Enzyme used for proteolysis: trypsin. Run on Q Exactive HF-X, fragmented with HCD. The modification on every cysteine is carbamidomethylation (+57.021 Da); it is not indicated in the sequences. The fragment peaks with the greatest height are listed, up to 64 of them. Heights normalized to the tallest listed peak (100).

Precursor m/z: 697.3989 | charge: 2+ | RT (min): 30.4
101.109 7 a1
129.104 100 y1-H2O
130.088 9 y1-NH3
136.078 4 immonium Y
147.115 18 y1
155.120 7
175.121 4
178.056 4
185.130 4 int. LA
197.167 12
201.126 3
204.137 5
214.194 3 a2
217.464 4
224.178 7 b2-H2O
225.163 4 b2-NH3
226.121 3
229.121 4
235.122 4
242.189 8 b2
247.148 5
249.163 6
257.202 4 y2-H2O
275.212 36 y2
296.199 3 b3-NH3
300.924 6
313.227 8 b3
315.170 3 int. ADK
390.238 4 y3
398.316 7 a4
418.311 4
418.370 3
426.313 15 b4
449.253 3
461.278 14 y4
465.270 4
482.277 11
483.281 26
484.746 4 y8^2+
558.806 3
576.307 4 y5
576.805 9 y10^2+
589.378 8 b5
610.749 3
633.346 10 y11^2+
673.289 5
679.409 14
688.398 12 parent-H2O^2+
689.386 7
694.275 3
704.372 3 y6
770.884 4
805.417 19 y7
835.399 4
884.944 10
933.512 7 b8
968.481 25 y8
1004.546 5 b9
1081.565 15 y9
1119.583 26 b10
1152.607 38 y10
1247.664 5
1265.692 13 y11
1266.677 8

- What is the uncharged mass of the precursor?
  Take the m/z, subtract 1.00728, multiply what remains by 2, and you get 1392.783 Da.

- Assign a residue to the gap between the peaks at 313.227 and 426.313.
  The two peaks differ by 113.086; this matches leucine or isoleucine (L/I), residue mass 113.084.

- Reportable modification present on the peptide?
  No reportable modification.

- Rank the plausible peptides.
  KLALYTQDADKK
Confidence: 0.99

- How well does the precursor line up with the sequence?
  The error is +15.7 ppm relative to the theoretical m/z of 697.3879.

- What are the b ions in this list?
  b2, b3, b4, b5, b8, b9 and b10.

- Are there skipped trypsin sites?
  2, on the C-terminal side of K1 and K11.

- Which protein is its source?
  Polymer-forming cytoskeletal protein (RAK27_12920, A0AAW9JY52, Carnobacterium maltaromaticum), residues 101 to 112.